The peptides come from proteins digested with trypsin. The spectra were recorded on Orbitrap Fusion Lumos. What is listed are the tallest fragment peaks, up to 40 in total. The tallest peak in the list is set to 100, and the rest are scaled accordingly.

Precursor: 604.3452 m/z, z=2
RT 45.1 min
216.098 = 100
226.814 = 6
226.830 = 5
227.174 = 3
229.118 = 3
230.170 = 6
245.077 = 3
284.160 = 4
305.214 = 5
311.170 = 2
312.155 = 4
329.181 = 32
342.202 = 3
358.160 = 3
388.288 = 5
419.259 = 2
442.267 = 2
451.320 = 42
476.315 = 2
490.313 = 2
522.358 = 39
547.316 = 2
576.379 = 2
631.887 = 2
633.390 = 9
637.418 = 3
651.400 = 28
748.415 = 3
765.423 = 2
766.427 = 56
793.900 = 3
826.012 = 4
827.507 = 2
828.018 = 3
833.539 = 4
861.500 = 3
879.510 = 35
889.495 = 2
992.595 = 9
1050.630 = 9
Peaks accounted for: 451.320: y1, 522.358: y2, 651.400: y3, 766.427: y4, 879.510: y5, 992.595: y6, 216.098: b2, 329.181: b3, 442.267: b4, 633.390: y3-18, 748.415: y4-18, 861.500: y5-18, 311.170: b3-18, 312.155: b3-17, 227.174: int. IL, 229.118: int. LD, 245.077: int. DE, 342.202: int. ILD, 358.160: int. LDE, 305.214: intact tag
Best hit: SQILDEAK[TMTpro]
Reliability: near certain
Modified residues: a TMTpro tag on K8; Molecular formula: C46[13C]7H91N11[15N]2O18; Calculated mass: 1206.6781 Da; Bonds covered: 6 of 7; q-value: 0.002; Measured neutral mass: 1206.676 Da